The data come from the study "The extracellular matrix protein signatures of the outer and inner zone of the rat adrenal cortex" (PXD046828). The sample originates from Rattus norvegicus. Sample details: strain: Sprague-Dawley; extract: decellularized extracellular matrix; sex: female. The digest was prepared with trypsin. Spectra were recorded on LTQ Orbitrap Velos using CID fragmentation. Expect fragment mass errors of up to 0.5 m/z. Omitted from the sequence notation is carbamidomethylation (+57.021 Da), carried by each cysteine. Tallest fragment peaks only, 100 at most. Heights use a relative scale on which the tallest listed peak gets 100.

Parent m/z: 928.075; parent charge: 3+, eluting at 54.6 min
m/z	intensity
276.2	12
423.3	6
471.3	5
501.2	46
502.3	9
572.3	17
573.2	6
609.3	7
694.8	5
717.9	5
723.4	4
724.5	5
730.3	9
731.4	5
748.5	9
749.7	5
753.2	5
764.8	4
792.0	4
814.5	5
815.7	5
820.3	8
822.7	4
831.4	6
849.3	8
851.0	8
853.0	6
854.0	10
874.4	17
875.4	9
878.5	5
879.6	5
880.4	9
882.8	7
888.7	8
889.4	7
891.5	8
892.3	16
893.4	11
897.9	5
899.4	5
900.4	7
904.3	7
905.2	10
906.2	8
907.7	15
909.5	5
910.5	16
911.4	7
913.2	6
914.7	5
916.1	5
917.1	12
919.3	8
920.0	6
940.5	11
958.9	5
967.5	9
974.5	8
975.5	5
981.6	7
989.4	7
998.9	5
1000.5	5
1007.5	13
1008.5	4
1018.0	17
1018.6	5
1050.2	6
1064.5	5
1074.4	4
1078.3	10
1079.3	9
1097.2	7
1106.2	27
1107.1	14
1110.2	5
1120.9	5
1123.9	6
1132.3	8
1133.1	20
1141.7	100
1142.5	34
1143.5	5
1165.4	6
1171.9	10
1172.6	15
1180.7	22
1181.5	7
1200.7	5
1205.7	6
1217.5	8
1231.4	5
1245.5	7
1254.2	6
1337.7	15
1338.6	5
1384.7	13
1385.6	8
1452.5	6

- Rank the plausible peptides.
  1) TGYTPDITGTACVDLNECNQAPKPC	confident

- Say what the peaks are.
  1141.7	b21++
501.2	y4
1106.2	b20++
1180.7	y21++
572.3	y5
1018.0	y18++
1337.7	b13
1007.5	b10
276.2	y2
905.2	b17++
730.3	b7-H2O
967.5	y17++
502.3	y4 isotope
748.5	b7
1132.3	y20++
1217.5	y10
974.5	y8
849.3	b8
609.3	y10++
989.4	b10-H2O
853.0	y14++
573.2	y5 isotope
423.3	b4
1254.2	b23++
731.4	b7-H2O isotope
975.5	y8 isotope
814.5	y7
878.5	a9
1338.6	b13 isotope
723.4	y12++
1074.4	y19++
1008.5	b10 isotope